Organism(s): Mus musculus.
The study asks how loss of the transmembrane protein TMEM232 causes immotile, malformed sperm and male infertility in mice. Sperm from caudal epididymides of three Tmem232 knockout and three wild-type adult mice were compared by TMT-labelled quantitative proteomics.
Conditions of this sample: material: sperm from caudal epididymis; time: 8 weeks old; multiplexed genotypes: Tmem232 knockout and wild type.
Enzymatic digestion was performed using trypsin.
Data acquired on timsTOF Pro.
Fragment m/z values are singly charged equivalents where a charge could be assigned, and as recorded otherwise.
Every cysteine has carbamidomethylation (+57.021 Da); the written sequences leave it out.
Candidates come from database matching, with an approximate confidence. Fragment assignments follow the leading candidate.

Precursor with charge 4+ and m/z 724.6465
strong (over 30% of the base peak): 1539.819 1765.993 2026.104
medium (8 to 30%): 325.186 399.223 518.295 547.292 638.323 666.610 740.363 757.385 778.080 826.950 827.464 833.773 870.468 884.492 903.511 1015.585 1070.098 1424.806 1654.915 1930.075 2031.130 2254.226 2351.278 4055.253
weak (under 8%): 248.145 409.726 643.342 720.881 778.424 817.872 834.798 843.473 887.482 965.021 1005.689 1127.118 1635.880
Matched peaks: 1015.585 = y9, 1424.806 = y13, 1539.819 = y14, 826.950 = y15++, 1765.993 = y16, 965.021 = y17++, 2026.104 = y18, 1070.098 = y19++, 1127.118 = y20++, 399.223 = b4, 643.342 = b6, 757.385 = b7, 870.468 = b8, 884.492 = y8-H2O, 1635.880 = y15-NH3, 740.363 = b7-NH3, 325.186 = int PNL
Putative peptide: LGLDFPNLPYLIDGSHKITQSNAILR - very likely
Calculated monoisotopic mass: 2894.5654 Da
Observed mass: 2894.557 Da
Residues whose order the peaks leave open: L1-D4, F5-P6, G14-K17, I18-R26